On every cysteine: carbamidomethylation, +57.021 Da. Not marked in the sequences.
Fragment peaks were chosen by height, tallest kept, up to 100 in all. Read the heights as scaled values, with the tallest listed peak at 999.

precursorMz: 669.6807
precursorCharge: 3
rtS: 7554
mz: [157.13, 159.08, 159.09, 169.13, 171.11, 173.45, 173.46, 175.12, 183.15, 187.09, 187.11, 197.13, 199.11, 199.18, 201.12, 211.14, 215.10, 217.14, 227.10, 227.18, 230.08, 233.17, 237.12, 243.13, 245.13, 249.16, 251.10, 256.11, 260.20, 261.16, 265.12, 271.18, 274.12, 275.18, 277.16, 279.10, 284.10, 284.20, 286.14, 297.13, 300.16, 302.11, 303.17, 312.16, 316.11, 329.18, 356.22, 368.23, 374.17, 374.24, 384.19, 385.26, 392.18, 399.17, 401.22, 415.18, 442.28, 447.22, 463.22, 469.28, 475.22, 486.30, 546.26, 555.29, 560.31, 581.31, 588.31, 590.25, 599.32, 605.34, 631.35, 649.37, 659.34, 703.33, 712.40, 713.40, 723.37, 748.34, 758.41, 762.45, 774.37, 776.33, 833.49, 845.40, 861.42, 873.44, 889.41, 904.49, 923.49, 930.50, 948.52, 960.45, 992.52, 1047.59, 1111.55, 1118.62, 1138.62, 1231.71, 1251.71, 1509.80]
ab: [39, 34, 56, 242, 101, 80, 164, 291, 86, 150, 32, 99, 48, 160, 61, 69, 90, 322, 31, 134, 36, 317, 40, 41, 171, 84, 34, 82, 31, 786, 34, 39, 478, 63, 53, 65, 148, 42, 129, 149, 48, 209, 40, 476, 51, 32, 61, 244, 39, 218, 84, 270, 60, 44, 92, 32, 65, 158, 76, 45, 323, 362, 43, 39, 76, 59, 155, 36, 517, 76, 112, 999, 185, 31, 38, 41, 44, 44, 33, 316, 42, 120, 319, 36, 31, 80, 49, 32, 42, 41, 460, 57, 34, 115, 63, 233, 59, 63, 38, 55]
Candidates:
* DWPVDYIAVDAIYTPIR (confidence 0.99)
Modified residues: none; Calculated mass: 2006.0149 Da; Bond coverage: 13 of 16; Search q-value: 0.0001; From protein: DNA-directed RNA polymerase subunit alpha (rpoA, Q8RE44); Organism: Fusobacterium nucleatum; Precursor neutral mass: 2006.020 Da
Explained peaks:
immonium W: 159.09
y1: 175.12
y2-NH3: 271.18
a2: 274.12
b2-H2O: 284.10
int(IAV): 284.20
int(AVD): 286.14
int(DAI): 300.16
b2: 302.11
int(PVD): 312.16
y3-NH3: 368.23
y3: 385.26
int(DYI): 392.18
b3: 399.17
int(DYIA): 463.22
y4-NH3: 469.28
int(PVDY): 475.22
y4: 486.30
int(PVDYI): 588.31
y5-H2O: 631.35
y5: 649.37
int(PVDYIA): 659.34
y6: 762.45
b6: 776.33
y7: 833.49
a7: 861.42
b7: 889.41
y8-H2O: 930.50
y8: 948.52
b8: 960.45
y9: 1047.59
y10: 1118.62
y11: 1231.71
y13: 1509.80

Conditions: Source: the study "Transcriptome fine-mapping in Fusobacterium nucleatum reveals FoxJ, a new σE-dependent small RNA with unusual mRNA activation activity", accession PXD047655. The specimen is from Fusobacterium nucleatum subsp. nucleatum ATCC 23726. Experimental condition: strain: ATCC 23726; material: cells; genome: NZ_CP028109.1. Digestion of the proteins employed trypsin. The instrument in this experiment was Orbitrap Fusion; ions were fragmented by HCD.